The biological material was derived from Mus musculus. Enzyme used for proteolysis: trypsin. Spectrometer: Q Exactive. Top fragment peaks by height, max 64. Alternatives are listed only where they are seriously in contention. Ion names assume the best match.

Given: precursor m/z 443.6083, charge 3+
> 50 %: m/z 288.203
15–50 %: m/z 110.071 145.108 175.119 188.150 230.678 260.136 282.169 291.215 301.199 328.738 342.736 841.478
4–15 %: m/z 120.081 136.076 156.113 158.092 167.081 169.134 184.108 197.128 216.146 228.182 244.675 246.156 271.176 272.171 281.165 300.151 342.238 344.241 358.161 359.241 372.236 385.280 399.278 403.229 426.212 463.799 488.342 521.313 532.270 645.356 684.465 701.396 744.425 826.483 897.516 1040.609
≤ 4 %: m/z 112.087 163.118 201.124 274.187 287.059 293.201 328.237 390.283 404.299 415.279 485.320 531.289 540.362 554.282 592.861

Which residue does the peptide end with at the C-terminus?
R, that is, arginine.

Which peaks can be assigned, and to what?
y1 +R	175.119
y2 +L	288.203
y3 +D	403.229
y4 +E	532.270
y5 +L	645.356
y6 +V	744.425
y7 +P	841.478
y7^3	281.165
b1 +(itraq4)-A	216.146
b2 +K(itraq4)	488.342
b2^2	244.675
b3^2 +P	293.201
b4 +V	684.465
b4^2	342.736
b5^2 +L	399.278
b6^2 +E	463.799
b7^2 +D	521.313
y1-NH3	158.092
y2-NH3	271.176
a1	188.150
PV-CO internal	169.134
PV internal	197.128
LED internal	358.161
PVLED internal	554.282
Imm-R-NH3	112.087
tag ion	145.108

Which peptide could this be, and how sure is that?
(itraq4)-AK(itraq4)PVLEDLR
Confidence: 0.99